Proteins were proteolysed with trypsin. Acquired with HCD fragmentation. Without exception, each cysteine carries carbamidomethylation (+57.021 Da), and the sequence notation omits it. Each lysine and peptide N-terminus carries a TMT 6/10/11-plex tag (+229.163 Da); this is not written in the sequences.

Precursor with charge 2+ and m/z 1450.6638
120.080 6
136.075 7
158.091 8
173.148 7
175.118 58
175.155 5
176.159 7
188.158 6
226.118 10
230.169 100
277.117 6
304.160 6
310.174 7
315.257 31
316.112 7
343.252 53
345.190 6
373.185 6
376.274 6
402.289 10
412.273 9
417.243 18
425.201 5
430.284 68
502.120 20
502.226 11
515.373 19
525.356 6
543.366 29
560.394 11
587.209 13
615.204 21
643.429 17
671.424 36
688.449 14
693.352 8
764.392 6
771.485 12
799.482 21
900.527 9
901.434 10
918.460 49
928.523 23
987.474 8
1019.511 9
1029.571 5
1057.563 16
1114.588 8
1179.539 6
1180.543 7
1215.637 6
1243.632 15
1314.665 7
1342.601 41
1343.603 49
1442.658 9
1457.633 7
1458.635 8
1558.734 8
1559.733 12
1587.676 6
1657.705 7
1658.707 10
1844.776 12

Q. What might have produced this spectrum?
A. LSLQQEEGEAEDYCTPGAFELER
Certainty: almost certain

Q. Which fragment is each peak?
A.
175.12: y(1)+ +R
304.16: y(2)+ +E
417.24: y(3)+ +L
693.35: y(5)+ +FE
764.39: y(6)+ +A
918.46: y(8)+ +PG
1019.51: y(9)+ +T
1179.54: y(10)+ +C
1342.60: y(11)+ +Y
1457.63: y(12)+ +D
1657.71: y(14)+ +AE
343.25: b(1)+ +L
430.28: b(2)+ +S
543.37: b(3)+ +L
671.42: b(4)+ +Q
799.48: b(5)+ +Q
928.52: b(6)+ +E
1057.56: b(7)+ +E
1114.59: b(8)+ +G
1243.63: b(9)+ +E
1314.67: b(10)+ +A
1558.73: b(12)+ +ED
158.09: y(1)-NH3+
901.43: y(8)-NH3+
412.27: b(2)-H2O+
525.36: b(3)-H2O+
315.26: a(1)+
402.29: a(2)+
515.37: a(3)+
643.43: a(4)+
771.49: a(5)+
900.53: a(6)+
1029.57: a(7)+
1215.64: a(9)+
226.12: internal PGA
277.12: internal FE
316.11: internal EEG
373.19: internal PGAF
502.23: internal PGAFE
120.08: imm. F
136.08: imm. Y
230.17: cleaved tag
1180.54: y(10)+ iso1
1343.60: y(11)+ iso1
1458.64: y(12)+ iso1
1559.73: b(12)+ iso1
1658.71: y(14)+ iso1

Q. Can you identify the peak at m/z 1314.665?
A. m/z 1314.665 is assigned as b(10)+, that is, the first 10 residues (LSLQQEEGEA), charge 1+.

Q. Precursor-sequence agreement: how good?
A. Using the theoretical m/z of 1450.6765, one obtains an error of -8.8 ppm.

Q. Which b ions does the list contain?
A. b1, b2, b3, b4, b5, b6, b7, b8, b9, b10 and b12.